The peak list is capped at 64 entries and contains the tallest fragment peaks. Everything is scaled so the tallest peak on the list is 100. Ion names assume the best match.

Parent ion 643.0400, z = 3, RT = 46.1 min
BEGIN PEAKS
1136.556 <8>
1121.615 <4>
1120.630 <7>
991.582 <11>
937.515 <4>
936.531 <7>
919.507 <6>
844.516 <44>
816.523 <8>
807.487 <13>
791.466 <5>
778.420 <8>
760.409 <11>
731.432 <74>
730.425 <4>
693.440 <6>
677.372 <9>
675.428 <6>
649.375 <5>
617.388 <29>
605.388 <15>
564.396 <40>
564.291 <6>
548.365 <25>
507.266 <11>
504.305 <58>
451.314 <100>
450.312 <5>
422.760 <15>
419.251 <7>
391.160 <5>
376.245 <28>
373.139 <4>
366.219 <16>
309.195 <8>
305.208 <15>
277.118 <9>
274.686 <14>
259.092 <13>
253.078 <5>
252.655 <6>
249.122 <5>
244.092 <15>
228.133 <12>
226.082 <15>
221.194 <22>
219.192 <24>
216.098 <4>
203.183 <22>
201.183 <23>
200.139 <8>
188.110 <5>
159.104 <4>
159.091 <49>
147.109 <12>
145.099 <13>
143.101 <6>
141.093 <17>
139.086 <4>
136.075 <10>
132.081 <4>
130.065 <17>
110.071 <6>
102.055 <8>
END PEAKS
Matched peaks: 451.314 = y1+ +K[iTRAQ8plex] | 564.396 = y2+ +I | 693.440 = y3+ +E | 807.487 = y4+ +N | 936.531 = y5+ +E | 376.245 = b1+ +[iTRAQ8plex]-A | 504.305 = b2+ +Q | 617.388 = b3+ +I | 731.432 = b4+ +N | 844.516 = b5+ +I | 991.582 = b6+ +F | 1120.630 = b7+ +E | 675.428 = y3-H2O+ | 919.507 = y5-NH3+ | 816.523 = a5+ | 200.139 = internal-IN-CO | 216.098 = internal-EN-CO | 226.082 = internal-EN-H2O | 228.133 = internal-IN | 244.092 = internal-EN | 249.122 = internal-FE-CO | 277.118 = internal-FE | 391.160 = internal-FEN | 102.055 = imm E
Peptide: [iTRAQ8plex]-AQINIFENEIK[iTRAQ8plex], near certain
Modifications: an iTRAQ 8-plex tag on the N-terminus and an iTRAQ 8-plex tag on K11
Elemental formula: C73[13C]14H143N21[15N]2O25
Theoretical neutral mass: 1926.1036 Da
Explained intensity: 53%
Bond coverage: 10 of 10
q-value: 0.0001
From protein: Putative collagen alpha-1(V) chain isoform X2 (C7M84_023331, A0A3R7MIH1)
Residues: 183-193
Species: Penaeus vannamei
Order not shown by the fragments: none

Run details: The sample originates from Penaeus vannamei. Experimental condition: material: hepatopancreas; treatment: white spot syndrome virus infection; time: 12 h post infection. Protein digestion was performed with trypsin. Instrument: Q Exactive HF.